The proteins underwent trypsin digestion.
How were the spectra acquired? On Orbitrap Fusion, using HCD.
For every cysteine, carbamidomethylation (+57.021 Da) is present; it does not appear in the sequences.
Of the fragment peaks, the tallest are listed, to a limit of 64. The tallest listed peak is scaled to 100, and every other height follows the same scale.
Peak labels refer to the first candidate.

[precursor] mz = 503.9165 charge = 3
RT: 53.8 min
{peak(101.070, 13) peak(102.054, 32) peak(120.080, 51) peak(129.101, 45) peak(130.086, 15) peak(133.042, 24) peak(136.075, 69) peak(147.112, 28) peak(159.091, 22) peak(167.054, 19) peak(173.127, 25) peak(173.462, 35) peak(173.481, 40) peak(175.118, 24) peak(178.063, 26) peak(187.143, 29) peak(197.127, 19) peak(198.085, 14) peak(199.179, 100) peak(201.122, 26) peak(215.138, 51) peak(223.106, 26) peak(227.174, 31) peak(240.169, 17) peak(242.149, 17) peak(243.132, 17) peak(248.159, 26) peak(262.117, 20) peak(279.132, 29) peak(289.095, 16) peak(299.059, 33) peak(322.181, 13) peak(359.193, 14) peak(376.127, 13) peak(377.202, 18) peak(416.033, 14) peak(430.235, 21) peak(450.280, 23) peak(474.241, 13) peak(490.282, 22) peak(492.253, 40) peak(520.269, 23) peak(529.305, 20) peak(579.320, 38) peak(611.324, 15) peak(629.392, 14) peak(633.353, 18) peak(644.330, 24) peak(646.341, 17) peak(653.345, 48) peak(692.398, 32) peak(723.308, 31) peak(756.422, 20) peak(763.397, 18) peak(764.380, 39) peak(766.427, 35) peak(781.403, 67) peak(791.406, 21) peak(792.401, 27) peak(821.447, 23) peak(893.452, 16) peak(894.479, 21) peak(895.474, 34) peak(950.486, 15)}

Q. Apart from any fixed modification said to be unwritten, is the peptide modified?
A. No reportable modification.

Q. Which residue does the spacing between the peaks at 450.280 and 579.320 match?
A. The gap is 129.040, which matches glutamate (E), residue mass 129.043.

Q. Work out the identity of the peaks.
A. 147.112 y(1) +K, 450.280 y(3) +FR, 579.320 y(4) +E, 692.398 y(5) +L, 821.447 y(6) +E, 950.486 y(7) +E, 611.324 y(10)++ +SLA, 289.095 b(2) +CQ, 376.127 b(3) +S, 129.101 y(1)-H2O, 130.086 y(1)-NH3, 133.042 a(1), 101.070 Q immonium, 102.054 E immonium, 120.080 F immonium

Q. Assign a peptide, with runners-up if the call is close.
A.
1) CQSLAEELEFRK, very strong
Probably co-isolated: LLQYLETK [z=2] - 227.174 b(2), 248.159 y(2), 377.202 y(3), 490.282 y(4), 653.345 y(5), 781.403 y(6)